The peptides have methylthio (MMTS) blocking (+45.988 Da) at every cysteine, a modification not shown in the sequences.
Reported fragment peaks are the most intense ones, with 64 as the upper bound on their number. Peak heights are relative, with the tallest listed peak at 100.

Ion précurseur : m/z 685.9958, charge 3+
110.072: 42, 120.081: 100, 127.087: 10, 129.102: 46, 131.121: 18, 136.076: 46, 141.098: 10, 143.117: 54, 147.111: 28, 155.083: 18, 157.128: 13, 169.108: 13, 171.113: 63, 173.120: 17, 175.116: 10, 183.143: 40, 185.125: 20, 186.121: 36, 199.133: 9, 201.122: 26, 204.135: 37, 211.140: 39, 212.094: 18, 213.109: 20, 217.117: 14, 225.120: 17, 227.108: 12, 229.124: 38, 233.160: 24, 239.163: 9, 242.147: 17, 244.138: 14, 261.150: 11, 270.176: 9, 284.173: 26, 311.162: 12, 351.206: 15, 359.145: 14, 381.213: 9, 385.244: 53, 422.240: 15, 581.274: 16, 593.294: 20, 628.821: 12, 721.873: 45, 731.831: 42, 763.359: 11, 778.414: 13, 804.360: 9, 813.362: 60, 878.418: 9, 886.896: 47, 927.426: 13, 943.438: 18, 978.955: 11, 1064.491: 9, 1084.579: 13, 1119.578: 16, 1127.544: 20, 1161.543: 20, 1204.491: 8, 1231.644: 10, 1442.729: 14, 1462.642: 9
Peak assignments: [(147.111, "y1 +K"), (204.135, "y2 +G"), (351.206, "y3 +F"), (422.240, "y4 +A"), (763.359, "y7 +PED"), (1119.578, "y10 +SLR"), (628.821, "y11++ +H"), (1462.642, "y13 +GC"), (731.831, "y13++"), (813.362, "y14++ +Y"), (886.896, "y15++ +F"), (943.438, "y16++ +L"), (978.955, "y17++ +A"), (171.113, "b2 +VA"), (129.102, "y1-H2O"), (804.360, "y14-H2O++"), (143.117, "a2"), (201.122, "int(SL)"), (110.072, "imm. H"), (120.081, "imm. F"), (136.076, "imm. Y")]
Putative peptide: VALFYGCHSLRPEDAFGK
Chance of being right: 99%
Error: -2.5 ppm | Matched intensity: 48% | Backbone bonds with an ion: 12 of 17 | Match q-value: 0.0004 | Observed mass: 2054.966 Da | Residues the ladder does not order: G6-C7, S9-R11, P12-D14

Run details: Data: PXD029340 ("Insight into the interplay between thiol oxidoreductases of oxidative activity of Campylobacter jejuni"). Derived from Campylobacter jejuni subsp. jejuni 81116. Recorded for this sample: strain: 81116; genome: CP000814; material: cells; extract: periplasmic proteins (osmotic shock, TCA precipitation); medium: BHI with 5% fetal bovine serum; time: 16-18 h; setting: microaerobic, 37 °C. Enzymatic digestion was performed using trypsin. Acquisition instrument: Q Exactive.